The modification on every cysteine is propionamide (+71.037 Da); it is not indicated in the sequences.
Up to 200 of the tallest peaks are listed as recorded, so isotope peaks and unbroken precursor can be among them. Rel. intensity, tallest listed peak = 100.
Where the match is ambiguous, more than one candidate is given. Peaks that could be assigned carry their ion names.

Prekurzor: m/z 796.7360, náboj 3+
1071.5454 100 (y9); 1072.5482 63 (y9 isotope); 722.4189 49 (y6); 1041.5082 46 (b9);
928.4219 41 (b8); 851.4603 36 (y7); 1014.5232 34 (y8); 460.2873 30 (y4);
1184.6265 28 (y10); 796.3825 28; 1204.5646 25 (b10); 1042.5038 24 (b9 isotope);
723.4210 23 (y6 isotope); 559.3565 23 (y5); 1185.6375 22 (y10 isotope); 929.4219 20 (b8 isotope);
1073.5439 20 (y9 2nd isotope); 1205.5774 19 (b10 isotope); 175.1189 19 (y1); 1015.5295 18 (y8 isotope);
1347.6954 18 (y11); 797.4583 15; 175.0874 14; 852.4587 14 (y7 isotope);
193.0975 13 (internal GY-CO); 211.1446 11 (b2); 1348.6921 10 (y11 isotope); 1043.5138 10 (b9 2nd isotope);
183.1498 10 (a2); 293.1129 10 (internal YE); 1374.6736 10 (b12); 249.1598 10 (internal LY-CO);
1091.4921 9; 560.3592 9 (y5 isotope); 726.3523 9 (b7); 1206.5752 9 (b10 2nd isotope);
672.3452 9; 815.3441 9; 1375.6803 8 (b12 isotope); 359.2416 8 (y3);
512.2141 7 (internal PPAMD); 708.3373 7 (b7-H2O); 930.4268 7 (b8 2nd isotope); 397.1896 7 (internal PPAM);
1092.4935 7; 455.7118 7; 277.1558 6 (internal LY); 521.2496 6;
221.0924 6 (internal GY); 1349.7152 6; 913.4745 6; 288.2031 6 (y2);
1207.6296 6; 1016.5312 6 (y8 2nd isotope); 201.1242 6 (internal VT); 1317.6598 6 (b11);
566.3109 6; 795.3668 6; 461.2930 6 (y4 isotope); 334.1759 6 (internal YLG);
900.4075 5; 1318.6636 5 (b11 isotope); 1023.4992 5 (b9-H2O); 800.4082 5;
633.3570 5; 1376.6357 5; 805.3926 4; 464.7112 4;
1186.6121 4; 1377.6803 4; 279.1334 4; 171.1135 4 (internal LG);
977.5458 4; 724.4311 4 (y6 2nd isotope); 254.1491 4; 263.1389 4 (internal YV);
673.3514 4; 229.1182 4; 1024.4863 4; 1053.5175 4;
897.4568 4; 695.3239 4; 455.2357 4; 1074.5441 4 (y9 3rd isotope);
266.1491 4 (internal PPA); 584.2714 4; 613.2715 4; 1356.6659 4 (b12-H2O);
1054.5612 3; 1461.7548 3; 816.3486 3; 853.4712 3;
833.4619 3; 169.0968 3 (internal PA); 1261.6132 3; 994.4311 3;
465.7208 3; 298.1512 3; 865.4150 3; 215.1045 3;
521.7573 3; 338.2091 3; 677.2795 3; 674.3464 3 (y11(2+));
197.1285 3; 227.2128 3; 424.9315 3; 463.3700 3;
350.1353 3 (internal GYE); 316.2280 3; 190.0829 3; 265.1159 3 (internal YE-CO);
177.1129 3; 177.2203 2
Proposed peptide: IPPAMDTW[Oxidation]LYLGYEYVTAIR (0.55) or IPPAM[Oxidation]DTWLYLGYEYVTAIR (0.40)
These differ only in where the modification sits.
Observed mass: 2387.186 Da

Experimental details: Proteins were cut into peptides with trypsin. Instrument and fragmentation method: Orbitrap Exploris 240, HCD.